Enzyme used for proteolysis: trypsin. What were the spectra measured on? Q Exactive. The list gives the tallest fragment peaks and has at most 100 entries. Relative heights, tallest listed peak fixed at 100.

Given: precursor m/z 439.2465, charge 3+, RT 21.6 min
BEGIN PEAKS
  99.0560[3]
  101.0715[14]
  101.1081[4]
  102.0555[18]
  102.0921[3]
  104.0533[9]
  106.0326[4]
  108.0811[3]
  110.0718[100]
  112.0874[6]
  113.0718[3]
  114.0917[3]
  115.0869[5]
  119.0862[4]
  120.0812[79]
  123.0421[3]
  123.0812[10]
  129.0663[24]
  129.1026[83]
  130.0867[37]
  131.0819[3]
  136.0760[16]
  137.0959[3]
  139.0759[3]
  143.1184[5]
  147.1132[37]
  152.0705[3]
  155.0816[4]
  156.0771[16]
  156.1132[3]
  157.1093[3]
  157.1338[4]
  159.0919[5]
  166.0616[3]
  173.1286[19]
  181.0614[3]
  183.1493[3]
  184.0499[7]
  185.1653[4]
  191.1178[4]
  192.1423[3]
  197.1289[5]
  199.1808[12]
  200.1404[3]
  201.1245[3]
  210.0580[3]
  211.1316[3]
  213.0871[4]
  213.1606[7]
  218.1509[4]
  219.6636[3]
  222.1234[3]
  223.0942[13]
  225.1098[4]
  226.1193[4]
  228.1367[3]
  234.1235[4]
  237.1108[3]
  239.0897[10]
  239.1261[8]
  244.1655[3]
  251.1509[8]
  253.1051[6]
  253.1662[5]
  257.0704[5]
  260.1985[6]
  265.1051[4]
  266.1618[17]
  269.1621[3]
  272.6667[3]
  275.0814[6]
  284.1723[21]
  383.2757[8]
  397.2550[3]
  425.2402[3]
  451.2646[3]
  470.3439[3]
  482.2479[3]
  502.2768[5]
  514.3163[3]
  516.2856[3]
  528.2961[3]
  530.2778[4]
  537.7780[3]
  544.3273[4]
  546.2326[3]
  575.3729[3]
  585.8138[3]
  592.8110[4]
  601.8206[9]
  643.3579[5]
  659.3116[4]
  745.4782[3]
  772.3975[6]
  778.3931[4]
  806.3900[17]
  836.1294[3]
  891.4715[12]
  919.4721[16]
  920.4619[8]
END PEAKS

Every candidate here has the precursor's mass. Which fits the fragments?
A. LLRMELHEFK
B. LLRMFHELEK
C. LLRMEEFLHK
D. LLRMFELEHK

Candidate C. The b and y ion matches total 6 for A, 5 for B, 12 for C and 6 for D.

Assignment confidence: 0.99
Ions assigned:
y_1 147.11
y_2 284.17
y_3 397.26
y_4 544.33
y_4^2+ 272.67
y_9^2+ 601.82
b_3 383.28
b_3^2+ 192.14
b_4 514.32
b_5 643.36
b_6 772.40
b_7 919.47
y_1-H2O 129.10
y_1-NH3 130.09
y_2-H2O 266.16
y_9-H2O^2+ 592.81
a_2 199.18
a_7 891.47
internal LRME 530.28
internal RMEE 546.23
immonium K 101.11
immonium E 102.06
immonium M 104.05
immonium H 110.07
immonium R-NH3 112.09
immonium F 120.08